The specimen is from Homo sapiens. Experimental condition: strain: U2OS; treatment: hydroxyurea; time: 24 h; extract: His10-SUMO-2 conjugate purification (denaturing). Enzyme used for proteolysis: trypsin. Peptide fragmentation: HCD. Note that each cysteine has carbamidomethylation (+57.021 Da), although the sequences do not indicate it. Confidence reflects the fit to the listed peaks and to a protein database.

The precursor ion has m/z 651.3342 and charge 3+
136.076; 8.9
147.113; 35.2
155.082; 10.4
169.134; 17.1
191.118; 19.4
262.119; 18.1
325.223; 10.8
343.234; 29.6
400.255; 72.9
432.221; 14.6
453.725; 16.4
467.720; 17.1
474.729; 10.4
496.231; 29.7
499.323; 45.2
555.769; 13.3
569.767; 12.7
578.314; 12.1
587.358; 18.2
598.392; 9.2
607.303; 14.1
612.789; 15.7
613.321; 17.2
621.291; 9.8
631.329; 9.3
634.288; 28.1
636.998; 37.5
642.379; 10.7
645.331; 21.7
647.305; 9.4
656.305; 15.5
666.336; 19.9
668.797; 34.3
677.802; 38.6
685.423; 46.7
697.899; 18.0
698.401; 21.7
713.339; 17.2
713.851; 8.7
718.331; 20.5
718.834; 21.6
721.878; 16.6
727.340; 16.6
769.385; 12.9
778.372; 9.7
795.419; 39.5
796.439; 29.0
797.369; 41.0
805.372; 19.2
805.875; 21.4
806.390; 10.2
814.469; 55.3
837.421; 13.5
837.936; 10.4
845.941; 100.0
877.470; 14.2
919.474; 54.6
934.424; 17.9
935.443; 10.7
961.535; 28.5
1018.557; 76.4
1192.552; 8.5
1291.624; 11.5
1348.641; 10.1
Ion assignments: 147.113 = y1, 343.234 = y3, 400.255 = y4, 499.323 = y5, 598.392 = y6, 685.423 = y7, 814.469 = y8, 961.535 = y9, 1018.557 = y10, 578.314 = y11(2+), 721.878 = y13(2+), 795.419 = y14(2+), 845.941 = y15(2+), 919.474 = y16(2+), 613.321 = y16(3+), 262.119 = b2, 666.336 = b5, 797.369 = b6, 467.720 = b7(2+), 496.231 = b8(2+), 569.767 = b9(2+), 634.288 = b10(2+), 677.802 = b11(2+), 727.340 = b12(2+), 325.223 = y3-H2O, 837.421 = y15-NH3(2+), 668.797 = b11-H2O(2+), 718.331 = b12-H2O(2+), 769.385 = a6, 645.331 = precursor-H2O(3+), 155.082 = int GP, 718.834 = b12-H2O(2+)+i
Rank 1: (carb)-AFTFRMHGFESVVGPVK
Match probability: 0.99
Monoisotopic mass: 1950.9774 Da
Mass error: +1.7 ppm
Cleavages seen: 15 of 16
Source protein: Nuclear factor related to kappa-B-binding protein (NFRKB, Q6P4R8)
Species: Homo sapiens
Observed mass: 1950.981 Da
Residues the ladder does not order: P15-V16